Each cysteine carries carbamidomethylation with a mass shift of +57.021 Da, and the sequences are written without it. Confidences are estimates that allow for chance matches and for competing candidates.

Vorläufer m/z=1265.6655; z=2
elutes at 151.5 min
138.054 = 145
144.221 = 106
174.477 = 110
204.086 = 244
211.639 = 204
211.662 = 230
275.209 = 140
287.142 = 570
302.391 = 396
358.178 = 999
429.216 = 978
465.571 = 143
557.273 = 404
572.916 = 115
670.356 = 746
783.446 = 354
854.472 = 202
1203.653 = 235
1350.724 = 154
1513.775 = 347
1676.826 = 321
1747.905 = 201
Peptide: (+42.01)-MIAAQLLAYYFTELKDDQVKK (confidence 0.99)
PTMs: acetylation on the N-terminus
Formula: C117H184N26O34S
Mass error: -1.0 ppm
Explained intensity: 77%
Residues the ladder does not order: M1-I2, T12-V19
Fragment assignments: 358.178 = b3, 429.216 = b4, 670.356 = b6, 287.142 = b2, 557.273 = b5, 783.446 = b7, 1513.775 = y12, 1676.826 = y13, 1203.653 = y10, 854.472 = b8, 1747.905 = y14, 1350.724 = y11, 275.209 = y2

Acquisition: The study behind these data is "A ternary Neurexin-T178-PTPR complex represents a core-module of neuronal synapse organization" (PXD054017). Species listed for the study: Mus musculus and Rattus norvegicus. Experimental condition: material: brain membrane fraction; treatment: none (input membranes); method: Q Exactive HF-X, HCD top25. The protease used was trypsin. Fragmentation | HCD.